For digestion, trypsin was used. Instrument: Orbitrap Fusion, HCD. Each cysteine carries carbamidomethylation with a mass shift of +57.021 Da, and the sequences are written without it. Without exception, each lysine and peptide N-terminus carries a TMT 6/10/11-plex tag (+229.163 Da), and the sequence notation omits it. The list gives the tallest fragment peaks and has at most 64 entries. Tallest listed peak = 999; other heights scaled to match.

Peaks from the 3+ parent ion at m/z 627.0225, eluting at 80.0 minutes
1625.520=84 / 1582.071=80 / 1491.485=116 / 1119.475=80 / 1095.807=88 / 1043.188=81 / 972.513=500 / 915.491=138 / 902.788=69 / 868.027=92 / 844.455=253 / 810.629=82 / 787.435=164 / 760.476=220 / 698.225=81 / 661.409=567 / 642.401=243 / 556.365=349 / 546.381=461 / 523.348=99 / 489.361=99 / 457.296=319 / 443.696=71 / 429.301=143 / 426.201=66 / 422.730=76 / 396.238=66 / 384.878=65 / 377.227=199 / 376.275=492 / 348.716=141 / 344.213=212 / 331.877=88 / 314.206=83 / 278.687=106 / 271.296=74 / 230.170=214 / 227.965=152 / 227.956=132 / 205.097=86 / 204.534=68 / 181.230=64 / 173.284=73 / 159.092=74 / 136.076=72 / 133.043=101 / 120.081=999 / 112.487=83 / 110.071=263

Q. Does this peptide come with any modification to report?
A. No.

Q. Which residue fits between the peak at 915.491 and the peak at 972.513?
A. The spacing of 57.022 matches glycine (G), whose residue mass is 57.021.

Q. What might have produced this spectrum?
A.
  NIVACGAGFVDGLK (99%)

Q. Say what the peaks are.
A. {"y1": 376.275, "y2": 489.361, "y3": 546.381, "y4": 661.409, "y5": 760.476, "b1": 344.213, "b2": 457.296, "b3": 556.365, "b5": 787.435, "b6": 844.455, "b7": 915.491, "b8": 972.513, "a2": 429.301, "internal GF": 205.097, "immonium F": 120.081, "immonium C(cam)": 133.043, "whole tag": 230.170}

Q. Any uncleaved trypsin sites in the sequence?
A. Missed cleavages: none.

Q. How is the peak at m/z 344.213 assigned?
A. m/z 344.213 is b1: the first residue (N), charge 1+.